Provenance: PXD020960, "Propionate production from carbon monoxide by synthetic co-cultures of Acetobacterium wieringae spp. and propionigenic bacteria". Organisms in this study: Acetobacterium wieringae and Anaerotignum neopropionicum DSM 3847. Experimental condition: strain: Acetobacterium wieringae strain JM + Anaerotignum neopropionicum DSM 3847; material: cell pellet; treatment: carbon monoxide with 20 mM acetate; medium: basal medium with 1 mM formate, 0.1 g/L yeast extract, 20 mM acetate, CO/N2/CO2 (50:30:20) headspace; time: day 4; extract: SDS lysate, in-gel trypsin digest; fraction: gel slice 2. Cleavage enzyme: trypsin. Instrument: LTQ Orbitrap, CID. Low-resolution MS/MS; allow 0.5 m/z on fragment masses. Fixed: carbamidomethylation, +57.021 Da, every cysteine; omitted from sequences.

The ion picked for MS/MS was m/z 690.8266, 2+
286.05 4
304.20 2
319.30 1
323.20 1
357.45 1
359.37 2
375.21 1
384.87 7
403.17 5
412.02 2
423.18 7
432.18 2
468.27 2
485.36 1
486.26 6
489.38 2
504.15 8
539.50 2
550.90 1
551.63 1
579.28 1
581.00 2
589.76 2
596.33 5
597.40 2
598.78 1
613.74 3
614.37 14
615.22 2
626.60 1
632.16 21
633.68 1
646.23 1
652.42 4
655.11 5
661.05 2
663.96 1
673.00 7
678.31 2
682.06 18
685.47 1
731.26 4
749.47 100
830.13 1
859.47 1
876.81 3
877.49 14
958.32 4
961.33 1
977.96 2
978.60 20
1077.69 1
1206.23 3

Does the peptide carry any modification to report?
Yes, the peptide carries oxidation on M11.

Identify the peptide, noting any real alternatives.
{"SDTVTQPTQTM(+15.99)R": 0.99}

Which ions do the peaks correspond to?
y3 (423.18); y5 (652.42); y6 (749.47); y7 (877.49); y8 (978.60); y10(2+) (589.76); b4 (403.17); b5 (504.15); b6 (632.16); b9 (958.32); y6-H2O (731.26); b3-H2O (286.05); b5-H2O (486.26); b6-H2O (614.37); precursor-H2O(2+) (682.06)